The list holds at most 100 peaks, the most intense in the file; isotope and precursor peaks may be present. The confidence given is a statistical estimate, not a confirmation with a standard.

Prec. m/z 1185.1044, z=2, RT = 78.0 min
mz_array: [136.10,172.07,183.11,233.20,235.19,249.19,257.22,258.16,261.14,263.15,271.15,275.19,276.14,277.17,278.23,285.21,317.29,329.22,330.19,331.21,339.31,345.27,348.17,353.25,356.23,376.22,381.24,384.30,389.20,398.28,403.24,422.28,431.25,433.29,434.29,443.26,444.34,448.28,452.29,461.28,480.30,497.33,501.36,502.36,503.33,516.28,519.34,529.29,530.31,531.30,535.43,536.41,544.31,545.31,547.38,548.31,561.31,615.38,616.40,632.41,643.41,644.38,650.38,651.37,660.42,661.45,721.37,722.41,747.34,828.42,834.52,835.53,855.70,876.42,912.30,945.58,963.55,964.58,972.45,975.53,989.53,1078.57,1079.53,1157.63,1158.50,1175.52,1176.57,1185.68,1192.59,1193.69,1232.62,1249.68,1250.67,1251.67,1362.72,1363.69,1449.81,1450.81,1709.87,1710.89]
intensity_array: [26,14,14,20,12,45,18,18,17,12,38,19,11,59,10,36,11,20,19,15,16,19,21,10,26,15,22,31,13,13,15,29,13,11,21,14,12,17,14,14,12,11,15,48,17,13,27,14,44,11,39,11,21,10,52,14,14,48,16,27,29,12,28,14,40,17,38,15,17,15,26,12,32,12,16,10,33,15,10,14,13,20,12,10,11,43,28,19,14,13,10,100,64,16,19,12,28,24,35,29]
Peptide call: IYVGNLPYSIGNDELADLFQK (0.99)
PTMs: none; Calculated mass: 2368.1951 Da; Precursor mass error: -0.4 ppm; Intensity explained: 56%; Bonds covered: 17 of 20; From protein: RRM domain-containing protein (A0A913XN93); Protein's organism: Exaiptasia diaphana
Peak annotations:
136.10,imm(Y)
249.19,a2
257.22,y2-H2O
258.16,y2-NH3
275.19,y2
277.17,b2
376.22,b3
422.28,y3
433.29,b4
519.34,a5
529.29,b5-H2O
530.31,b5-NH3
531.30,b5-NH3+i
535.43,y4
536.41,y4+i
547.38,b5
548.31,b5+i
632.41,a6 or y5-H2O
643.41,b6-NH3
644.38,b6-NH3+i
650.38,y5
651.37,y5+i
660.42,b6
661.45,b6+i
721.37,y6
722.41,y6+i
834.52,y7
835.53,y7+i
855.70,y15(2+)
912.30,y16(2+)
945.58,y8-H2O
963.55,y8
964.58,y8+i
989.53,b9-H2O
1078.57,y9
1079.53,y9+i
1192.59,y10
1193.69,y10+i
1232.62,y11-NH3
1249.68,y11
1250.67,y11+i
1362.72,y12
1363.69,y12+i
1449.81,y13
1450.81,y13+i
1709.87,y15
1710.89,y15+i

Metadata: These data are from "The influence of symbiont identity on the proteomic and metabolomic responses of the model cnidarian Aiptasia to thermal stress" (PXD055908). Sample origin: Exaiptasia diaphana. Experimental condition: material: host tissue fraction (symbionts removed). Protease used: trypsin. Spectra were acquired by HCD fragmentation; the instrument was Orbitrap Fusion Lumos. Low-resolution MS/MS; allow 0.5 m/z on fragment masses.